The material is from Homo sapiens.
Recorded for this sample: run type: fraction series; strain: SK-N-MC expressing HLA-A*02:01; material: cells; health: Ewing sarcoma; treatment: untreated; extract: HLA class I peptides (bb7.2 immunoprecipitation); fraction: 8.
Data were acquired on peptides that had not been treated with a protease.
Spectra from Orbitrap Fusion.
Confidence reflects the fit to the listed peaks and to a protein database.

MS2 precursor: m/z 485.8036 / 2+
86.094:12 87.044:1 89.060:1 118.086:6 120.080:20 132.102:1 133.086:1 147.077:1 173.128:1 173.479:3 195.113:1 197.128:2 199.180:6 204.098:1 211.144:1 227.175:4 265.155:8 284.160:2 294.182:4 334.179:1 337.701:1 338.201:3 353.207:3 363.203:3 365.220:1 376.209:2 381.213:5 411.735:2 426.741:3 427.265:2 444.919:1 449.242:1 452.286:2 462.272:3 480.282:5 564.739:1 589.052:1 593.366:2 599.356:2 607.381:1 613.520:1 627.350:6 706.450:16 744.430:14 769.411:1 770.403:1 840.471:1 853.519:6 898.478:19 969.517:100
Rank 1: ILPPVSVFV, probability 98%
Monoisotopic mass: 969.5899 Da
Precursor error: +2.8 ppm
Share of listed intensity explained: 36%
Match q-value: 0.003
From protein: Protein-arginine deiminase type-2 (PADI2, Q9Y2J8)
Position in protein: 303-311
Fragment annotation:
m/z 118.086: y1
m/z 120.080: imm F
m/z 199.180: a2
m/z 227.175: b2
m/z 265.155: y2
m/z 284.160: int PVS
m/z 294.182: int PPV
m/z 334.179: int SVF
m/z 381.213: int PPVS
m/z 480.282: int PPVSV
m/z 607.381: b6
m/z 627.350: int PPVSVF
m/z 706.450: b7
m/z 744.430: y7
m/z 853.519: b8